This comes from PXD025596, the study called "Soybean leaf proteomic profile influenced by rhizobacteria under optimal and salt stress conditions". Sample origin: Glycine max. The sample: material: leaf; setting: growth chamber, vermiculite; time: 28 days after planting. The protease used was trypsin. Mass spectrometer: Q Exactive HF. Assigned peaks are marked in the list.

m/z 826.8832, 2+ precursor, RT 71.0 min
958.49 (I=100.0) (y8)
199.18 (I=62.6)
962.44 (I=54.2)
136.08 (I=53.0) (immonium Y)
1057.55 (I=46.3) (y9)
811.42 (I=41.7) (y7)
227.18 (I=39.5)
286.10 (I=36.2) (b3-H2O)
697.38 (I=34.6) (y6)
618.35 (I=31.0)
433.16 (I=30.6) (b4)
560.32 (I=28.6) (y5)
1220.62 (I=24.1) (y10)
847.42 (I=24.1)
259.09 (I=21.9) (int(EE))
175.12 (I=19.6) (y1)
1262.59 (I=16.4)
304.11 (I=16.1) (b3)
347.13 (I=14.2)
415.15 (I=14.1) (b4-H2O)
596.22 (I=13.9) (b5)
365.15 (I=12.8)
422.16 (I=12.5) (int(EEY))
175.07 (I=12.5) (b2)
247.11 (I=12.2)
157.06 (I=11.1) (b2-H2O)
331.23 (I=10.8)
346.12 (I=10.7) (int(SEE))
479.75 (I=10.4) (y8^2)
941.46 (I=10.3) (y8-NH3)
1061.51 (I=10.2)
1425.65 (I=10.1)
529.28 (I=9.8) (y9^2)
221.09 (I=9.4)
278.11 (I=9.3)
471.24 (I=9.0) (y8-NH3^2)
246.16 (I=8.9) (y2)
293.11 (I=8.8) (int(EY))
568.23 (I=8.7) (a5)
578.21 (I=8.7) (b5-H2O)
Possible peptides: {"SSEEYVFNHSNLAR": "99%"}
Mods: none | Formula: C71H105N21O25 | Mass error: -4.4 ppm | Cleavages seen: 10 of 13 | Precursor neutral mass: 1651.752 Da